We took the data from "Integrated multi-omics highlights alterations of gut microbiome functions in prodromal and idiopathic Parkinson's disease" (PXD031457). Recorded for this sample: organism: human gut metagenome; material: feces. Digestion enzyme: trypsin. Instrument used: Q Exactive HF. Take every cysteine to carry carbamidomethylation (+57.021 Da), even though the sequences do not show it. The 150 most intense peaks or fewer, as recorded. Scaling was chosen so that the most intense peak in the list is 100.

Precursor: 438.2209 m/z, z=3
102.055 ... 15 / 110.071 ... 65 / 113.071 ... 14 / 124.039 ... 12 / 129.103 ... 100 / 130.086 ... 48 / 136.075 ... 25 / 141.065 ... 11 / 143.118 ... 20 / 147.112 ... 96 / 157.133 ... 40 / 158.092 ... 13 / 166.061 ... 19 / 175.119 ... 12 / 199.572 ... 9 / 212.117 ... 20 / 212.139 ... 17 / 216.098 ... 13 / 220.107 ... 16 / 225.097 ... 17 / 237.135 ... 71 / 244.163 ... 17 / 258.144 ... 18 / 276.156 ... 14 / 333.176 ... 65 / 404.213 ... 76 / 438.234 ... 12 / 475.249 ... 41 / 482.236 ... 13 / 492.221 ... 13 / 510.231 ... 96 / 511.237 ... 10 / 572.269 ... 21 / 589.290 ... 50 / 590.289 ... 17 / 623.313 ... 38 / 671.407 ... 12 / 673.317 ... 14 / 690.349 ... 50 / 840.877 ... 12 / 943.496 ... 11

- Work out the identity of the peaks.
  147.112	y1+
276.156	y2+
333.176	y3+
404.213	y4+
475.249	y5+
589.290	y6+
690.349	y7+
237.135	b2+
510.231	b5+
623.313	b6+
129.103	y1-H2O+
130.086	y1-NH3+
258.144	y2-H2O+
572.269	y6-NH3+
673.317	y7-NH3+
492.221	b5-H2O+
482.236	b10-NH3++
216.098	int(TN)
225.097	int(HS)
102.055	immonium E
110.071	immonium H
511.237	b5+ isotope
590.289	y6+ isotope

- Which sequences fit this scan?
  1) VHSGEITNAAGEK	99%

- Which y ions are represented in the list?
  y1, y2, y3, y4, y5, y6 and y7.

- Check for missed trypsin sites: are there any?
  Missed sites: 0.

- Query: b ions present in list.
  b2, b5 and b6.